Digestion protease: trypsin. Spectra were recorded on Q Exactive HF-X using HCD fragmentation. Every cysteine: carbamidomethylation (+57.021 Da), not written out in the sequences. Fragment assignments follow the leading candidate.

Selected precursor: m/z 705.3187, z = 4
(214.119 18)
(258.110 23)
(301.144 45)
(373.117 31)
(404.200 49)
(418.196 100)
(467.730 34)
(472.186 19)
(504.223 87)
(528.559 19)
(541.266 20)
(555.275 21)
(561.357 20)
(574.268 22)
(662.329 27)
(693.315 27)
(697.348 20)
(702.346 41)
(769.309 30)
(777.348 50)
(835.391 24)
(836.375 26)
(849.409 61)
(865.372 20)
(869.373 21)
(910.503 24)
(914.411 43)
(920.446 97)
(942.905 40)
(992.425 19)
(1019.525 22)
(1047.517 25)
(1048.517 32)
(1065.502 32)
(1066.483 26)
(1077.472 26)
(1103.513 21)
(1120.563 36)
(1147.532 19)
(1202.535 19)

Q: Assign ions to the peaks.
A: [(301.144, "b5^2"), (418.196, "y3"), (467.730, "b8^2"), (504.223, "b4"), (541.266, "b9^2"), (662.329, "y5"), (769.309, "y12^2"), (777.348, "y6"), (835.391, "b7"), (869.373, "y14^2"), (914.411, "y7"), (942.905, "y15^2"), (992.425, "y16^2"), (1077.472, "y8")]

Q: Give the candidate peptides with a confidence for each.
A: RSEMPPHVFSICDNAYHDMLQDR
ID confidence: very high, 99%

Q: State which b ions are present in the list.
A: b4, b5, b7, b8 and b9.

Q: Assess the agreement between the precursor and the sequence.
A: Calculated m/z 705.3178 implies an error of +1.3 ppm.